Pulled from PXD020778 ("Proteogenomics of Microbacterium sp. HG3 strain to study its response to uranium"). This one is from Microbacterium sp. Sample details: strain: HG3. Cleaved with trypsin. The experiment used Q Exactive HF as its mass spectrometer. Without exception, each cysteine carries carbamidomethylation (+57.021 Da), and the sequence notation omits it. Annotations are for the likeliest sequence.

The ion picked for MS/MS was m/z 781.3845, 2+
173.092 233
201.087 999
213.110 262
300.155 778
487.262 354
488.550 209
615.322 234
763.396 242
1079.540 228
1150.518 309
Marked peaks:
487.262 → y4+
615.322 → y6+
201.087 → b2+
300.155 → b3+
173.092 → a2+
Likeliest peptide: AEVLNSADFGAPQSR
Conf.: 90%
Other candidates: none
Molecular formula: C66H104N20O24 | Precursor mass error: +0.8 ppm | Intensity explained: 68% | Bonds covered: 4 of 14 | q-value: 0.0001 | Precursor neutral mass: 1560.754 Da | Order not shown by the fragments: A1-E2, L4-F9, G10-A11, P12-R15